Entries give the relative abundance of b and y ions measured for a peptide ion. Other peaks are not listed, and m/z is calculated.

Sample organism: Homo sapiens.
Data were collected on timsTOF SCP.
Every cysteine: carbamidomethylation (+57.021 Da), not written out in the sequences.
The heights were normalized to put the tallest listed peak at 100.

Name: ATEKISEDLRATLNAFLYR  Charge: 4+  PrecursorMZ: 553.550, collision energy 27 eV
451.266 ... 100 <y_3+>
598.335 ... 76 <y_4+>
771.910 ... 48 <b_14++>
338.182 ... 42 <y_2+>
714.888 ... 41 <b_13++>
572.304 ... 36 <b_10++>
669.372 ... 36 <y_5+>
543.314 ... 33 <b_5+>
669.388 ... 32 <y_11++>
658.346 ... 29 <b_12++>
807.428 ... 23 <b_15++>
783.415 ... 16 <y_6+>
874.415 ... 7 <b_8+>

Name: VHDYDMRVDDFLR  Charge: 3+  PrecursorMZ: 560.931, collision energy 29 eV
526.271 ... 100 <y_8++>
722.830 ... 95 <y_11++>
665.316 ... 81 <y_10++>
237.135 ... 76 <b_2+>
665.325 ... 47 <y_5+>
623.761 ... 42 <b_10++>
550.298 ... 38 <y_4+>
352.162 ... 36 <b_3+>
515.225 ... 35 <b_4+>
791.359 ... 32 <y_12++>
382.701 ... 32 <y_6++>
435.271 ... 32 <y_3+>
764.394 ... 27 <y_6+>
630.252 ... 21 <b_5+>

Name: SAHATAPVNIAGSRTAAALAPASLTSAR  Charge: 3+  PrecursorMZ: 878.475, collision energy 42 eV
367.172 ... 100 <b_4+>
468.220 ... 85 <b_5+>
434.236 ... 74 <y_4+>
1048.085 ... 72 <y_22++>
296.135 ... 67 <b_3+>
836.460 ... 57 <y_18++>
880.974 ... 57 <b_19++>
353.198 ... 41 <y_7++>
849.421 ... 40 <b_9+>
600.341 ... 30 <y_13++>
950.024 ... 29 <y_20++>
539.257 ... 24 <b_6+>

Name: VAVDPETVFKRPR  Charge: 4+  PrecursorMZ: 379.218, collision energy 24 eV
516.801 ... 100 <y_8++>
452.280 ... 65 <y_7++>
622.841 ... 53 <y_10++>
556.368 ... 51 <y_4+>
482.261 ... 34 <b_5+>
565.327 ... 33 <y_9++>
428.273 ... 31 <y_3+>
272.172 ... 28 <y_2+>
385.208 ... 24 <b_4+>

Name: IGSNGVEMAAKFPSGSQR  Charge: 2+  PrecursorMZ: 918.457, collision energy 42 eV
1048.553 ... 100 <y_10+>
930.435 ... 75 <b_10+>
631.316 ... 51 <y_6+>
303.178 ... 26 <y_2+>
788.361 ... 11 <b_8+>

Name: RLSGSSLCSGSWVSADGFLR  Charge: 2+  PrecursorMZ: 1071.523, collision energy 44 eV
765.389 ... 100 <y_7+>
435.271 ... 62 <y_3+>
492.293 ... 61 <y_4+>
1194.590 ... 59 <y_11+>
678.357 ... 53 <y_6+>
607.320 ... 42 <y_5+>
701.394 ... 36 <b_7+>

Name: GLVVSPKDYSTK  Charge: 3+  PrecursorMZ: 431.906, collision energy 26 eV
512.769 ... 100 <y_9++>
341.218 ... 95 <b_7++>
419.719 ... 94 <y_7++>
562.303 ... 93 <y_10++>
741.378 ... 92 <y_6+>
335.193 ... 61 <y_3+>
463.235 ... 60 <y_8++>
270.181 ... 58 <b_3+>
498.256 ... 51 <y_4+>
838.430 ... 51 <y_7+>
613.283 ... 44 <y_5+>
925.463 ... 35 <y_8+>

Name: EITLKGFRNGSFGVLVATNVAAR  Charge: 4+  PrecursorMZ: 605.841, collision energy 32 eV
702.389 ... 100 <y_7+>
317.193 ... 90 <y_3+>
631.352 ... 49 <y_6+>
530.301 ... 41 <b_9++>
602.328 ... 33 <b_11++>
704.373 ... 31 <b_13++>
753.907 ... 26 <b_14++>
416.262 ... 25 <y_4+>
457.266 ... 25 <b_4+>
801.458 ... 24 <y_8+>
810.449 ... 24 <b_15++>
316.180 ... 23 <y_6++>
652.870 ... 22 <y_13++>
243.134 ... 21 <b_2+>
246.156 ... 21 <y_2+>
675.862 ... 20 <b_12++>
530.305 ... 19 <y_5+>
344.182 ... 15 <b_3+>
681.380 ... 14 <y_14++>
1052.581 ... 14 <b_20++>
642.382 ... 7 <b_6+>